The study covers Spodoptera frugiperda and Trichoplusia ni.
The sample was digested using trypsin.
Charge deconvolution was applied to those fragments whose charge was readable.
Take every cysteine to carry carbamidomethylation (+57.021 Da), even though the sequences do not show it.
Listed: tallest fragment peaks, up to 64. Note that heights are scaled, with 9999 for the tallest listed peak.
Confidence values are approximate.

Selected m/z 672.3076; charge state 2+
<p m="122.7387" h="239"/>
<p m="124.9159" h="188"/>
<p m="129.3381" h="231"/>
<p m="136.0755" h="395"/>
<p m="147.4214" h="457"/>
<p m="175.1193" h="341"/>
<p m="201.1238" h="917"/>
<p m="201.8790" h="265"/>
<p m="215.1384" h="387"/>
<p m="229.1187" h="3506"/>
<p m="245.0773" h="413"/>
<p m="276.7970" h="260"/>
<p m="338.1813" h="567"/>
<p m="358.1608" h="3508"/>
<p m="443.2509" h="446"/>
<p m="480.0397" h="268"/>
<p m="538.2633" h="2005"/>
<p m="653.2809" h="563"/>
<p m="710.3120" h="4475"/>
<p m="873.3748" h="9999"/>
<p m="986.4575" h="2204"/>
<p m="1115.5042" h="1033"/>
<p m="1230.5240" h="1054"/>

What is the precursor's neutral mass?
The m/z less the proton mass (1.00728), all multiplied by 2, is 1342.601 Da.

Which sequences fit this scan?
LN(+0.98)EIYGDAEYR
Probability correct: 99%
Next best: none in contention

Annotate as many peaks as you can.
imm(Y) 136.08
y1 175.12
a2 201.12
b2 229.12
N(+0.98)E internal 245.08
y2 338.18
b3 358.16
y4 538.26
y6 710.31
y7 873.37
y8 986.46
y9 1115.50
y10 1230.52

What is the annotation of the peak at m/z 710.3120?
At m/z 710.3120 the ion is y6, which denotes the last 6 residues (GDAEYR), charge 1+.

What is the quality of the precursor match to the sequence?
The mass error is -2.6 ppm, as the calculated m/z is 672.3093.